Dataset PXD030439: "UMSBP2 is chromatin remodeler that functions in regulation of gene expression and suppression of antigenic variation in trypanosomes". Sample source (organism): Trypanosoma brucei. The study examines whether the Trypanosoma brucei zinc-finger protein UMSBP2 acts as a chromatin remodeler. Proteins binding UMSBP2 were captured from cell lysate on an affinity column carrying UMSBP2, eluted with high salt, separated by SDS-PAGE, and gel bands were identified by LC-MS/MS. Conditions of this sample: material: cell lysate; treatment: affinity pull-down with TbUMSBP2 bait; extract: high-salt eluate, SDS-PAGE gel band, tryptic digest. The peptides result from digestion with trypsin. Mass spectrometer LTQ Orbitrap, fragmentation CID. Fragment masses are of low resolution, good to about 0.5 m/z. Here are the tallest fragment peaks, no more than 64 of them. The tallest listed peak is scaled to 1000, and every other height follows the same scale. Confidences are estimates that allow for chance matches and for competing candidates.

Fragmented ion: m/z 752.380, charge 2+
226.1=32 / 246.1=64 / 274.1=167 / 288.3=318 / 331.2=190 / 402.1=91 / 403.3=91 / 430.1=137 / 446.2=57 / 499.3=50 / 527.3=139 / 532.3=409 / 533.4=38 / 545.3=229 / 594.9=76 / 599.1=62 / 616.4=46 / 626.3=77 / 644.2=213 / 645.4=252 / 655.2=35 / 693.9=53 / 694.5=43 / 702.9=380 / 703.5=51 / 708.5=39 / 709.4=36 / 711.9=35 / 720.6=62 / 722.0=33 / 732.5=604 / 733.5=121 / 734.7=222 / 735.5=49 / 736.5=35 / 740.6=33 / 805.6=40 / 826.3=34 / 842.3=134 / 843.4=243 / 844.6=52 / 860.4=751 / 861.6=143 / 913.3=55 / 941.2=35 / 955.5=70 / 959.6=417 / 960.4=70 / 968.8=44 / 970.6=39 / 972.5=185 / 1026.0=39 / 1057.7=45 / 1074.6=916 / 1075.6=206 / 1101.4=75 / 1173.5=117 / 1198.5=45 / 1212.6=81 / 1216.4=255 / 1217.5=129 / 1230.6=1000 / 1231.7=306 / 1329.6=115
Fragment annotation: 1230.6 y11, 1074.6 y9, 860.4 y7, 732.5 y6, 959.6 y8, 532.3 y4, 702.9 y12++, 288.3 y2, 1231.7 y11 isotope, 645.4 y5, 843.4 y7-NH3, 545.3 b5, 644.2 b6, 1075.6 y9 isotope, 331.2 b3, 972.5 b9, 274.1 b2, 861.6 y7 isotope, 527.3 b5-H2O, 430.1 b4, 842.3 b8-NH3, 733.5 y6 isotope, 1173.5 y10, 1329.6 b12, 402.1 a4, 1212.6 y11-H2O, 626.3 b6-H2O, 960.4 y8 isotope, 955.5 b9-NH3, 246.1 a2, 844.6 y7-NH3 isotope, 1198.5 b11-H2O, 533.4 y4 isotope
Best candidate: VC[Propionamide]GVDVQSIEDLR [very likely]
Modified residues: propionamide on C2 | Molecular formula: C62H106N18O23S | Calculated mass: 1502.7399 Da | Matched intensity: 81% | Precursor neutral mass: 1502.745 Da | Order not shown by the fragments: E10-D11